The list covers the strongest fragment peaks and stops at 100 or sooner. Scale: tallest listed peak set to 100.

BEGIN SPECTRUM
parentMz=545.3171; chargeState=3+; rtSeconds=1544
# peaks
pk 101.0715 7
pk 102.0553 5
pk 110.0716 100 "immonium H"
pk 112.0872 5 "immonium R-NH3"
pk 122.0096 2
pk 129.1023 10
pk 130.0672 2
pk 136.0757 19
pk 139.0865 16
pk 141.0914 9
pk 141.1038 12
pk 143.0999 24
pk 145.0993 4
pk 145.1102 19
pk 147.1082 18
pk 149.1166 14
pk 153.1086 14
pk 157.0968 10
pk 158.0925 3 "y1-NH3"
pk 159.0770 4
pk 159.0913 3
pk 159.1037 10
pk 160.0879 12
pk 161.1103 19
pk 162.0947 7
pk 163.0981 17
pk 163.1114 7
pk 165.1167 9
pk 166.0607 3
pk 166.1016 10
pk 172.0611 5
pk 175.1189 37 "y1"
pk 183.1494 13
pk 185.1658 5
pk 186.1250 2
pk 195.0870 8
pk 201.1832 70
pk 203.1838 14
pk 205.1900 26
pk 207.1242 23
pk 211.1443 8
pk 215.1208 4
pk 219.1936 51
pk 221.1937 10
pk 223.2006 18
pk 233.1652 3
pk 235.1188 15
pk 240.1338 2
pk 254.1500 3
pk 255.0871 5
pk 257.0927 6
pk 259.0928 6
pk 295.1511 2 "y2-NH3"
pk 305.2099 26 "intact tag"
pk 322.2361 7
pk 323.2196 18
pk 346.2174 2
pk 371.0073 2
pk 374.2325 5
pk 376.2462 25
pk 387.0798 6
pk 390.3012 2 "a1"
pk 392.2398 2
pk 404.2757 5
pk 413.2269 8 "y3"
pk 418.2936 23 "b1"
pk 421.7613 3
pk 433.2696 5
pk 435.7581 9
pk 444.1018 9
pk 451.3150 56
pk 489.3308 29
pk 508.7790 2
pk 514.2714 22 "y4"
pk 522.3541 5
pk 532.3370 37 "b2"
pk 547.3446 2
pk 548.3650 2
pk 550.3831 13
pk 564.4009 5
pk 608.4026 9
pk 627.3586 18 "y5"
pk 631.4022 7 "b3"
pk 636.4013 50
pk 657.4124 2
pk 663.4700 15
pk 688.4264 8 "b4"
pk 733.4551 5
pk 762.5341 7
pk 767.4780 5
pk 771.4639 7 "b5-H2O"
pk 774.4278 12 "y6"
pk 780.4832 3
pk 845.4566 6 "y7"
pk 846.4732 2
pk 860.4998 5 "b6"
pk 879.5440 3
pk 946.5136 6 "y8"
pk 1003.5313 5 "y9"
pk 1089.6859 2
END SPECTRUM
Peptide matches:
#1 (itraq8)-LNVGTAFLTTHR (99%)
Mods: an iTRAQ 8-plex tag on the N-terminus
Elemental formula: C66[13C]7H120N21[15N]O20
Monoisotopic mass: 1632.9254 Da
Precursor error: +2.5 ppm
Intensity explained: 27%
Backbone bonds with an ion: 10 of 11
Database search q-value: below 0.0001
Order not shown by the fragments: T10-H11
Likely interfering peptide: (itraq8)-ALFPHVLVK(itraq8) [z=3] - y1 451.3150, b2 489.3308, y2 550.3831, b3 636.4013, y3 663.4700, b4 733.4551, y4 762.5341

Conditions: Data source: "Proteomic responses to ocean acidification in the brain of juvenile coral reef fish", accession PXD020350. The sample is from Acanthochromis polyacanthus. The peptides result from digestion with trypsin. MS instrument: Q Exactive HF.